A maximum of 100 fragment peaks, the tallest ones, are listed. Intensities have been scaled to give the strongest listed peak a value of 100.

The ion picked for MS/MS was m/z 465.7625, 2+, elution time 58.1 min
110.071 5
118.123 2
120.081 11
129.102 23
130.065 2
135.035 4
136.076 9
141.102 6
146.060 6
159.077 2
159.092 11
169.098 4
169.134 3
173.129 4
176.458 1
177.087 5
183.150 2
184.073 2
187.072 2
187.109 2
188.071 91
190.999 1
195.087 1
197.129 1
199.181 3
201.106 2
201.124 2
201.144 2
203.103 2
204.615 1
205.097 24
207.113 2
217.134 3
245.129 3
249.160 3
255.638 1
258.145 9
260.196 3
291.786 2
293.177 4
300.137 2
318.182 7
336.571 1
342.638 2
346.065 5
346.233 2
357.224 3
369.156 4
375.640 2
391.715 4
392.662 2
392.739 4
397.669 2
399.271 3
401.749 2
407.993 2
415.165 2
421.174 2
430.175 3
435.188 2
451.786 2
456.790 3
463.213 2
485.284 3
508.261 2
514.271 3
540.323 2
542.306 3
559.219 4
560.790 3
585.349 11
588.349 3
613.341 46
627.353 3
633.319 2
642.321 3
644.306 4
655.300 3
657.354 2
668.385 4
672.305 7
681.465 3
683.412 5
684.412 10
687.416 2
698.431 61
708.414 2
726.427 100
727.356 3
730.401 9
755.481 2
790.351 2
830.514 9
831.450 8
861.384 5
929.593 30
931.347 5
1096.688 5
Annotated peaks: 205.10: y1 +W, 318.18: y2 +L, 730.40: y6, 831.45: y7 +T, 201.12: b2 +VT, 357.22: b3 +R, 485.28: b4 +Q, 542.31: b5 +G, 613.34: b6 +A, 726.43: b7 +L, 708.41: b7-H2O, 173.13: a2, 585.35: a6, 698.43: a7, 159.09: immonium W
Interpretation: VTRQGALW [very strong, 99%]
Modifications: none; Molecular formula: C42H67N13O11; Precursor mass error: +2.3 ppm; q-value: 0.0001

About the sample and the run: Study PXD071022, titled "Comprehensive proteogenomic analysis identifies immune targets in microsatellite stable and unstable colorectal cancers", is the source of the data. The sample comes from Homo sapiens. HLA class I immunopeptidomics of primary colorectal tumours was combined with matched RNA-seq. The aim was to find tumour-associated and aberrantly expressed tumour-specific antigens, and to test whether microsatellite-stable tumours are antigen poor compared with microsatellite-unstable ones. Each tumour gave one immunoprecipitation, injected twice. Conditions of this sample: material: primary tumor tissue (colon); clinical group: colorectal adenocarcinoma; extract: HLA class I peptides (W6/32 immunoprecipitation). No protease was used to prepare these peptides. Data acquired on Orbitrap Ascend.